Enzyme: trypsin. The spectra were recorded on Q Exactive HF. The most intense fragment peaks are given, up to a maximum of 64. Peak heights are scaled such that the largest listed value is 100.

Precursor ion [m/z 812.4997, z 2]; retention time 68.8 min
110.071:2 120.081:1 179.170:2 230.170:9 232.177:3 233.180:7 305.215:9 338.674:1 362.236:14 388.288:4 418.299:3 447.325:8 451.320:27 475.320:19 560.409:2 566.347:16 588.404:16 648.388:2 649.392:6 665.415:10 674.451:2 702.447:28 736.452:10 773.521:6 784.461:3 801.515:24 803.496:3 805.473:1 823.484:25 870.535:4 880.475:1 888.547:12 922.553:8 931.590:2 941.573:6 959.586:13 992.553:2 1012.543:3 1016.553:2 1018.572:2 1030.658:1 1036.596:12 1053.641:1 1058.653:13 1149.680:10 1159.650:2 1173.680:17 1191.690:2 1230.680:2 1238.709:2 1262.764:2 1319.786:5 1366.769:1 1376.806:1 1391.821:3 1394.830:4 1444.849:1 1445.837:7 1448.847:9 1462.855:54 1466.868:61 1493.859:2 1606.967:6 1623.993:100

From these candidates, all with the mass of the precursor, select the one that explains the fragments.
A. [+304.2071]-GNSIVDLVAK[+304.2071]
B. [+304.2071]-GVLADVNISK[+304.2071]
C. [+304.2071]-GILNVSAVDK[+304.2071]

[+304.2071]-GILNVSAVDK[+304.2071], candidate C.

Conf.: 99%
Annotated peaks:
whole tag: 305.22
b1+: 362.24
a2+: 447.33
y1+: 451.32
b2+: 475.32
a3+: 560.41
y2+: 566.35
b3+: 588.40
y3-NH3+: 648.39
y3+: 665.42
a4+: 674.45
b4+: 702.45
y4+: 736.45
a5+: 773.52
b5+: 801.52
p-H2O++: 803.50
y5-H2O+: 805.47
y5+: 823.48
b6-H2O+: 870.54
b6+: 888.55
y6+: 922.55
a7+: 931.59
b7-H2O+: 941.57
b7+: 959.59
a8+: 1030.66
y7+: 1036.60
b8+: 1058.65
y8+: 1149.68
b9+: 1173.68
y9+: 1262.76
p+: 1623.99